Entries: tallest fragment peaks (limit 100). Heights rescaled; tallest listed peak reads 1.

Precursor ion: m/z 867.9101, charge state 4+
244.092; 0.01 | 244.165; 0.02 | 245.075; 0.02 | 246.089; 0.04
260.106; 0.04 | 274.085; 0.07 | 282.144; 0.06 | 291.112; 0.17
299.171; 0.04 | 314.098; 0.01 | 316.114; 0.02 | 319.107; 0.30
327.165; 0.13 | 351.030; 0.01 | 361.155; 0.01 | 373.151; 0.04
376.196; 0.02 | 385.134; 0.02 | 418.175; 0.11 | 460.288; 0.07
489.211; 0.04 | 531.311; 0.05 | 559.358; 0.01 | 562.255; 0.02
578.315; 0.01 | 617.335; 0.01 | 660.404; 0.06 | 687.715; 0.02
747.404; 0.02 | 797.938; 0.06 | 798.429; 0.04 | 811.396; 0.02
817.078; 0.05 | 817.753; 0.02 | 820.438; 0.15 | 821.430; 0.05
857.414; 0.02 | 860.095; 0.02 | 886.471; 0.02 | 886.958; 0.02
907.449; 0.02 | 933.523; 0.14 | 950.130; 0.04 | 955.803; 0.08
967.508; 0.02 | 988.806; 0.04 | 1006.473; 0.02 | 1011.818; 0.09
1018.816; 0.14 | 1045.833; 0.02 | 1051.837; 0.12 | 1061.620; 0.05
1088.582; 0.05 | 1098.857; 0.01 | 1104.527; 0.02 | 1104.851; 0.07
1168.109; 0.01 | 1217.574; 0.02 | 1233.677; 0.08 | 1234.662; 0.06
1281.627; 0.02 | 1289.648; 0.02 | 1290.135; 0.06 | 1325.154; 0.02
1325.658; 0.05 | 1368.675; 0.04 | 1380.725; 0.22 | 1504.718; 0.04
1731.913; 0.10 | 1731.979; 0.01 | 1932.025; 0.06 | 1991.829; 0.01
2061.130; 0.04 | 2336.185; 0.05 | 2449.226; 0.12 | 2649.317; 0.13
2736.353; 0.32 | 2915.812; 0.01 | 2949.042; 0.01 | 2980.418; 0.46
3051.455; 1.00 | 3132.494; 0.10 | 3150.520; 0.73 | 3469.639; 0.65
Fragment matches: y(4)+ at 460.288; y(5)+ +V at 559.358; y(6)+ +T at 660.404; y(7)+ +C(cam) at 820.438; y(8)+ +L at 933.523; y(9)+ +K at 1061.620; y(9)++ at 531.311; y(11)+ +GD at 1233.677; y(11)++ at 617.335; y(12)+ +F at 1380.725; y(13)++ +L at 747.404; y(14)++ +T at 797.938; y(15)+ +H at 1731.913; y(17)+ +SL at 1932.025; y(20)++ +C(cam)DK at 1168.109; y(21)+ +N at 2449.226; y(21)+++ at 817.078; y(22)++ +E at 1289.648; y(22)+++ at 860.095; y(23)+ +A at 2649.317; y(23)++ at 1325.154; y(24)+ +S at 2736.353; y(24)++ at 1368.675; y(25)+++ +E at 955.803; y(26)+ +D at 2980.418; y(27)+ +A at 3051.455; y(28)+ +V at 3150.520; b(2)+ +(cam)-TC(cam) at 319.107; b(3)+ +V at 418.175; b(4)+ +A at 489.211; b(29)+++ at 1098.857; y(28)-H2O+ at 3132.494; a(2)+ at 291.112; EN internal at 244.092; DE internal at 245.075; C(cam)V internal at 260.106; ADE internal at 316.114; C(cam)TV internal at 361.155; y(23)++ iso1 at 1325.658
Suggested sequence: (cam)-TC(cam)VADESAENC(cam)DKSLHTLFGDKLC(cam)TVATLR
How sure: fairly high
Mods: carbamidomethylation on the N-terminus, carbamidomethylation on C2, carbamidomethylation on C11 and carbamidomethylation on C24; Molecular formula: C143H234N42O52S3; Share of listed intensity explained: 68%; Bond coverage: 22 of 29; Protein match: Albumin (ALB, P02768); Organism: Homo sapiens; Residues whose order the peaks leave open: T1-C2, C11-K13, S14-L15, G20-D21, A27-L29

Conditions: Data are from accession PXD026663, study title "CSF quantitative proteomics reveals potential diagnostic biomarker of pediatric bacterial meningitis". Sample from Homo sapiens. Sample conditions: material: cerebrospinal fluid. Protease for the digest: trypsin. Measured on Q Exactive. The software merged each recognised isotope cluster into one peak at charge 1.